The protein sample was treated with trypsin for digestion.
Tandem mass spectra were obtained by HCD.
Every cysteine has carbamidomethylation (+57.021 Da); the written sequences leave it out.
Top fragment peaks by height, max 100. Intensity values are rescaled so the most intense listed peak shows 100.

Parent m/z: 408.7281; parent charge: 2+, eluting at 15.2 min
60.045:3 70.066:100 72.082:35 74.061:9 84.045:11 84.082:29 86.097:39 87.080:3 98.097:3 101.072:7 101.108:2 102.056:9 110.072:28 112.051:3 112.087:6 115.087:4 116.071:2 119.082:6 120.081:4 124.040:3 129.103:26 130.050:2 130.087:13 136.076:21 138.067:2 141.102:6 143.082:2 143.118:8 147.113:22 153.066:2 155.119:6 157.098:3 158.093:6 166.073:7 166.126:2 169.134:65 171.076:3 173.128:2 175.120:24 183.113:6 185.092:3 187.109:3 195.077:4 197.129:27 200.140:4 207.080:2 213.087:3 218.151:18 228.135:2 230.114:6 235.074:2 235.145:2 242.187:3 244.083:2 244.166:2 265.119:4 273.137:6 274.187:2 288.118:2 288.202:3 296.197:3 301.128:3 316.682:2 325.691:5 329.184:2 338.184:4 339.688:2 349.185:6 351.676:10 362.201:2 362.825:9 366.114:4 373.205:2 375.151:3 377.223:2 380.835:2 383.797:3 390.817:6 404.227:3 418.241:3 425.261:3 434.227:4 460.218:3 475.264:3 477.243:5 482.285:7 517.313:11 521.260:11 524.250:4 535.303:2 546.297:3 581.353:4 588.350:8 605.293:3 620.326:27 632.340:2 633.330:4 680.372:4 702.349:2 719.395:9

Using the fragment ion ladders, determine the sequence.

A precursor at m/z 408.7281 with charge 2+ means a neutral mass of 815.442 Da.

y series | from C-terminus | start H2O + H+ (19.018):
y1 147.113: +128.095 = K
y2 218.151: +71.038 = A
y4 434.227: +216.076 = a mass that would fit D + T, or E + S
y5 521.260: +87.033 = S
y6 620.326: +99.066 = V
y7 719.395: +99.069 = V
Delta (MH+ - last y): 97.05 = P

b-ion series, N-terminus onward, starting at 1.007 (a proton):
b2 197.129: +196.122 = a mass that would fit P + V
b3 296.197: +99.068 = V

Result: PVVS<216.076>AK, incomplete where a mass is shown.

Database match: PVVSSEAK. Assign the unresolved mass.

SE weighs 216.075, for the gap of 216.076.
Whole peptide: calculated 815.439 Da, measured 815.442.

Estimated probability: 0.99
Peak identities: imm. S 60.045; imm. P 70.066; imm. V 72.082; imm. E-H2O 84.045; imm. K-NH3 84.082; imm. K 101.108; imm. E 102.056; y1-H2O 129.103; y1-NH3 130.087; y1 147.113; a2 169.134; int(VS) 187.109; b2 197.129; y2-H2O 200.140; y2 218.151; int(SEA) 288.118; b3 296.197; y3-H2O 329.184; int(SSEA) 375.151; y4 434.227; y5 521.260; y6 620.326; y7 719.395